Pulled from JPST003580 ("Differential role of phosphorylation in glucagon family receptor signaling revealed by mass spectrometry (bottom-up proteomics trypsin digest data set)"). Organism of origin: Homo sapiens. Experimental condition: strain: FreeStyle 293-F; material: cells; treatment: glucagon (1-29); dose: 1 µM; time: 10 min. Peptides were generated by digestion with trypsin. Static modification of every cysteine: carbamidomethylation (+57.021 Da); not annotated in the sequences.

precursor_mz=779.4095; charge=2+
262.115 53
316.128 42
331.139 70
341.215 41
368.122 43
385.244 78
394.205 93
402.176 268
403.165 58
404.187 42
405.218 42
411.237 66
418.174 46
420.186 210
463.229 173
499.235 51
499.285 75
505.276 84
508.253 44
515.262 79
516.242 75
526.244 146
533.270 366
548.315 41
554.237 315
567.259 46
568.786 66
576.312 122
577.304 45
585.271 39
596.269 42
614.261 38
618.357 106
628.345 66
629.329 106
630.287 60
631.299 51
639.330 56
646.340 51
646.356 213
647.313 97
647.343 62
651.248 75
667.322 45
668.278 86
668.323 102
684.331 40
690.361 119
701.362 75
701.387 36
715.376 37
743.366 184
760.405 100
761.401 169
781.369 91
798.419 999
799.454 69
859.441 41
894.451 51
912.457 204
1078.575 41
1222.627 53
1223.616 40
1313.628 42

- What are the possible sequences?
  NFSAIINPPQACIL
Est. probability: 0.99

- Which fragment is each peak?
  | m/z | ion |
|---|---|
| 405.218 | y3 |
| 701.362 | y6 |
| 798.419 | y7 |
| 912.457 | y8 |
| 262.115 | b2 |
| 420.186 | b4 |
| 533.270 | b5 |
| 646.356 | b6 |
| 760.405 | b7 |
| 1313.628 | b12 |
| 684.331 | y6-NH3 |
| 331.139 | b3-H2O |
| 402.176 | b4-H2O |
| 403.165 | b4-NH3 |
| 515.262 | b5-H2O |
| 516.242 | b5-NH3 |
| 628.345 | b6-H2O |
| 629.329 | b6-NH3 |
| 743.366 | b7-NH3 |
| 505.276 | a5 |
| 618.357 | a6 |
| 341.215 | internal IIN |
| 385.244 | internal SAII |
| 394.205 | internal PPQA |
| 554.237 | internal PPQAC |
| 667.322 | internal PPQACI |

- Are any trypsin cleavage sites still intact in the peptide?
  None were missed.

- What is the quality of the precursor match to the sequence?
  Error +1.5 ppm vs. calculated m/z 779.4083.

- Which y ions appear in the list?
  y3, y6, y7 and y8.

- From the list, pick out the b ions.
  b2, b4, b5, b6, b7 and b12.